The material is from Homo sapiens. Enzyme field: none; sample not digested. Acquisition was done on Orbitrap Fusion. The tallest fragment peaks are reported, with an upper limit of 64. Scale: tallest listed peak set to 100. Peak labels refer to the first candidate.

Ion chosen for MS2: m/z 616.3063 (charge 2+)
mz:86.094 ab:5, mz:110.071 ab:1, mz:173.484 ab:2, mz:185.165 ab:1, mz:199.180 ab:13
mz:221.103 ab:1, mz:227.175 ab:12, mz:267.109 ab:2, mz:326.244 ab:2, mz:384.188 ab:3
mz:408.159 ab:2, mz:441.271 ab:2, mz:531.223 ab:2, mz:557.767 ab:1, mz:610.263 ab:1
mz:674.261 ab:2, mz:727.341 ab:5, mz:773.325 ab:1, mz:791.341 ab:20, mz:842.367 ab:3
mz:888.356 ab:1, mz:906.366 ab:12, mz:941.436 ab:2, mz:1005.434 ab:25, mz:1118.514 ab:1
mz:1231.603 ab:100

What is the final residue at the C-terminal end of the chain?
V (valine).

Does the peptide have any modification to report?
Yes. To report: oxidation on M7.

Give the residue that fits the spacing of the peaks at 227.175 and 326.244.
gap=99.069; residue=valine (V); residue mass=99.068

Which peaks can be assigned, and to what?
384.188 y3
531.223 y4
791.341 y6
906.366 y7
1005.434 y8
1118.514 y9
227.175 b2
326.244 b3
441.271 b4
557.767 b9^2
727.341 y6-CH4SO
773.325 y6-H2O
842.367 y7-CH4SO
888.356 y7-H2O
941.436 y8-CH4SO
199.180 a2
1231.603 prec
267.109 internal-HE
408.159 internal-PYM[Oxidation]
674.261 internal-PYM[Oxidation]HE
86.094 immonium L/I
110.071 immonium H

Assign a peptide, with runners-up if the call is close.
ILVDPYM[Oxidation]HEV (prob. 99%)

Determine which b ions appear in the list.
b2, b3, b4 and b9.

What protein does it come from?
Transcription initiation factor TFIID subunit 2 (TAF2, Q6P1X5), residues 256 to 265.

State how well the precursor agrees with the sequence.
That is an error of +2.1 ppm, since the calculated m/z is 616.3050.

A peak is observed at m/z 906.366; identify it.
The signal at m/z 906.366 is annotated y7: the last 7 residues (DPYMHEV), charge 1+.